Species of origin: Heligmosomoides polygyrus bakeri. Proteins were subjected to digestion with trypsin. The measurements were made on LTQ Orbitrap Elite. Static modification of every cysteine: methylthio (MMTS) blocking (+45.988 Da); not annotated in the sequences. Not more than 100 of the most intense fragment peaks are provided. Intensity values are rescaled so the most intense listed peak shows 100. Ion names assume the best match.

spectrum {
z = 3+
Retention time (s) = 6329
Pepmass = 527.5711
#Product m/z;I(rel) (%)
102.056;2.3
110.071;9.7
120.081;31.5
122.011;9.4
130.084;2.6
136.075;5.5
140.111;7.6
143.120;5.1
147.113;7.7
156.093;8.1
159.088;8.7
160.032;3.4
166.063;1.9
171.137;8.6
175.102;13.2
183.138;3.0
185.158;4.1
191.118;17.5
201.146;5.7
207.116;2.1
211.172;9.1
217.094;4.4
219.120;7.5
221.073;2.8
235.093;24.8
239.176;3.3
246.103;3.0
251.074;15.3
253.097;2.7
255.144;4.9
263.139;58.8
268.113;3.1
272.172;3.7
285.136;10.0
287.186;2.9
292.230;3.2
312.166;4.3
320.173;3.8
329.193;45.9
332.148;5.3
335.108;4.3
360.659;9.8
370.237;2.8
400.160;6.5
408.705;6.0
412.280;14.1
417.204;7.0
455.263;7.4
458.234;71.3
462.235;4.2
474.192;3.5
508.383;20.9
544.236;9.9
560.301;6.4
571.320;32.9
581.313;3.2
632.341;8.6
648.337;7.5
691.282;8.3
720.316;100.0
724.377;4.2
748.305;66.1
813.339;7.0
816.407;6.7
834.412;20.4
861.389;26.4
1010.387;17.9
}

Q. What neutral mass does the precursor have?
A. Taking the proton mass 1.00728 off the m/z and then multiplying by 3 gives 1579.691 Da.

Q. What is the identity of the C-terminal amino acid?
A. R (arginine).

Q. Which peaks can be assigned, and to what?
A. 272.172 [y(2)], 329.193 [y(3)], 458.234 [y(4)], 571.320 [y(5)], 720.316 [y(6)], 360.659 [y(6)²⁺], 417.204 [y(7)²⁺], 285.136 [b(2)], 400.160 [b(3)], 691.282 [b(6)], 748.305 [b(7)], 861.389 [b(8)], 1010.387 [b(9)], 255.144 [y(2)-NH3], 312.166 [y(3)-NH3], 235.093 [b(4)-H2O²⁺], 102.056 [imm. E], 110.071 [imm. H], 120.081 [imm. F]

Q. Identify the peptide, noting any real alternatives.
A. FHDSGFGICIEGPR
ID confidence: 0.99

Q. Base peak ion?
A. The signal at m/z 720.316 is annotated y(6): the last 6 residues (CIEGPR), charge 1+.